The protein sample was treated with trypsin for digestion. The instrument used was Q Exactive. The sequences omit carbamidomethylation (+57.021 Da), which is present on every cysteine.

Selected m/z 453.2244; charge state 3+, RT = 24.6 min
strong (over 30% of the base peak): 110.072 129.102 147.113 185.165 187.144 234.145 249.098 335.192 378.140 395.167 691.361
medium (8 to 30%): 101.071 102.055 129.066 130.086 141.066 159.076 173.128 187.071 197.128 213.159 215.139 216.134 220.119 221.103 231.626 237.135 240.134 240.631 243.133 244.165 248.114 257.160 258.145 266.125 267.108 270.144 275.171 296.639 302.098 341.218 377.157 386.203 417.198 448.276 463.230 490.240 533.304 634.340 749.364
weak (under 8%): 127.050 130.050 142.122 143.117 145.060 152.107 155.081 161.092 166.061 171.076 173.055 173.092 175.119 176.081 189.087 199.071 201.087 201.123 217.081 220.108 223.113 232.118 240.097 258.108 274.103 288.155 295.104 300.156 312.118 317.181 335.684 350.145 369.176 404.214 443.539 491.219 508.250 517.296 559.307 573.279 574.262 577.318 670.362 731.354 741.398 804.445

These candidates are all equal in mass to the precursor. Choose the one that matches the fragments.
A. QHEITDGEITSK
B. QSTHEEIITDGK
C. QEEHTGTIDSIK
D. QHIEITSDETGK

Answer: A, QHEITDGEITSK. Per candidate, the matched b and y ions number 10 for A, 1 for B, 2 for C and 5 for D.

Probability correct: 99%
Peak identities:
  147.113 y(1)
  234.145 y(2)
  335.192 y(3)
  448.276 y(4)
  577.318 y(5)
  634.340 y(6)
  749.364 y(7)
  266.125 b(2)
  395.167 b(3)
  508.250 b(4)
  129.102 y(1)-H2O
  130.086 y(1)-NH3
  216.134 y(2)-H2O
  317.181 y(3)-H2O
  559.307 y(5)-H2O
  731.354 y(7)-H2O
  417.198 y(8)-NH3++
  248.114 b(2)-H2O
  249.098 b(2)-NH3
  377.157 b(3)-H2O
  378.140 b(3)-NH3
  490.240 b(4)-H2O
  491.219 b(4)-NH3
  296.639 b(5)-NH3++
  101.071 a(1)
  145.060 internal DG-CO
  159.076 internal GE-CO
  161.092 internal TS-CO
  171.076 internal TS-H2O
  173.055 internal DG
  187.071 internal GE
  187.144 internal IT-CO
  189.087 internal TS
  197.128 internal IT-H2O
  199.071 internal TD-H2O
  215.139 internal IT
  217.081 internal TD
  243.133 internal EI
  267.108 internal HE
  274.103 internal TDG
  300.156 internal GEI
  302.098 internal DGE
  102.055 imm(E)
  110.072 imm(H)